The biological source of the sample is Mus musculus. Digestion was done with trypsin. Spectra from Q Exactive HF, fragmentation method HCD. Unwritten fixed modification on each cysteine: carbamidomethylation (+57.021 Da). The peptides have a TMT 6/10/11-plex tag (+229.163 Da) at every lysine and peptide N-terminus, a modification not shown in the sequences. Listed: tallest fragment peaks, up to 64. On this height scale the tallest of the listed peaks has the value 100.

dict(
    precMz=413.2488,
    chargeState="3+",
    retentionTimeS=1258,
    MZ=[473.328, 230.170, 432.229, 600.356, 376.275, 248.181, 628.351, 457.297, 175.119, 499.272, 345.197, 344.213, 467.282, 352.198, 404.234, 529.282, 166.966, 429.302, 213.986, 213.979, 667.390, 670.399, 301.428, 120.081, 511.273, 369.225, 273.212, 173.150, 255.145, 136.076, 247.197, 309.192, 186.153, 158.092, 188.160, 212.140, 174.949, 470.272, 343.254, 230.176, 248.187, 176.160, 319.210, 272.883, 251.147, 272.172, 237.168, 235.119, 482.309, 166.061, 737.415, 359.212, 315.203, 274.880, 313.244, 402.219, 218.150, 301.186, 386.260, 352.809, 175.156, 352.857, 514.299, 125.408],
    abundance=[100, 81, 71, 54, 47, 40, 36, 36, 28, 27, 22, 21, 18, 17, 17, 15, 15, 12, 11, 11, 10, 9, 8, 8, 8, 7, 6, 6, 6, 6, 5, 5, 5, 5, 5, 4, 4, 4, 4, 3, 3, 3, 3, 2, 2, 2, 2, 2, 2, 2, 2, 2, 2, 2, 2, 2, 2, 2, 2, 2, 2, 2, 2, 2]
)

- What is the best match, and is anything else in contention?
  DSPVHPK, 95%

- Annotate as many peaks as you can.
  m/z 230.170: intact tag
m/z 237.168: y2²⁺
m/z 345.197: b1
m/z 376.275: y1
m/z 404.234: a2
m/z 432.229: b2
m/z 473.328: y2
m/z 511.273: b3-H2O
m/z 529.282: b3
m/z 600.356: a4
m/z 628.351: b4

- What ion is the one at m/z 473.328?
  m/z 473.328 = y2; the last 2 residues (PK), charge 1+.

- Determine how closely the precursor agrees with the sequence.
  The theoretical value, m/z 413.2483, yields a relative error of +1.1 ppm.

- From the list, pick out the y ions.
  y1 and y2.